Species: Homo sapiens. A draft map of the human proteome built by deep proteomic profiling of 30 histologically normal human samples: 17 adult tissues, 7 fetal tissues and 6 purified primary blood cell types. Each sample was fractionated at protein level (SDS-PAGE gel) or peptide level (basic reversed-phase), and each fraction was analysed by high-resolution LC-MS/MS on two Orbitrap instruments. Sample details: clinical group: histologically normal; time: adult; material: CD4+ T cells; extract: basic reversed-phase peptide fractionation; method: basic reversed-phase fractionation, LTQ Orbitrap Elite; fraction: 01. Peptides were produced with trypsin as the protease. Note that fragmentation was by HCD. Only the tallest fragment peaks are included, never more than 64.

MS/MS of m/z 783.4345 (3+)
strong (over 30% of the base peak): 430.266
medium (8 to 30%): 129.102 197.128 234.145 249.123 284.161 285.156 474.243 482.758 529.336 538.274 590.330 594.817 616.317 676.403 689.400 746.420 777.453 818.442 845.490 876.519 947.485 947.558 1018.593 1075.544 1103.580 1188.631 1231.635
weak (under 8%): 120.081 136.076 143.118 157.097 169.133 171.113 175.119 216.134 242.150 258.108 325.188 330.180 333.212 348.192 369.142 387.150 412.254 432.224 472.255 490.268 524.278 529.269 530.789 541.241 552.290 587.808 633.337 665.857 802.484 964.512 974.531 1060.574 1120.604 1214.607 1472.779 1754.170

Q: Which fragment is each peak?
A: 234.145 [y2], 333.212 [y3], 430.266 [y4], 529.336 [y5], 676.403 [y6], 777.453 [y7], 876.519 [y8], 947.558 [y9], 1018.593 [y10], 157.097 [b1], 633.337 [b5], 746.420 [b6], 845.490 [b7], 974.531 [b8], 1103.580 [b9], 552.290 [b9++], 1231.635 [b10], 616.317 [b10++], 665.857 [b11++], 1472.779 [b13], 216.134 [y2-H2O], 412.254 [y4-H2O], 1214.607 [b10-NH3], 129.102 [a1], 143.118 [internal VA-CO], 169.133 [internal VP-CO], 171.113 [internal VA], 197.128 [internal VP], 242.150 [internal VAA], 249.123 [internal TF], 258.108 [internal EQ], 284.161 [internal PVS], 330.180 [internal VTF-H2O], 348.192 [internal VTF], 369.142 [internal EEQ-H2O], 387.150 [internal EEQ], 590.330 [internal PLEHL], 689.400 [internal PLEHLV], 120.081 [immonium F]

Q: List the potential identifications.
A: [Carbamyl]-LPLEHLVEEQVAAVTFVPVSK (prob. 99%)

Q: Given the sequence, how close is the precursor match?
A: Error in ppm: +1.2 (calculated m/z 783.4335).

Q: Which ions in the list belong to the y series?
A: y2, y3, y4, y5, y6, y7, y8, y9 and y10.

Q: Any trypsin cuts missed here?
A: Missed sites: 0.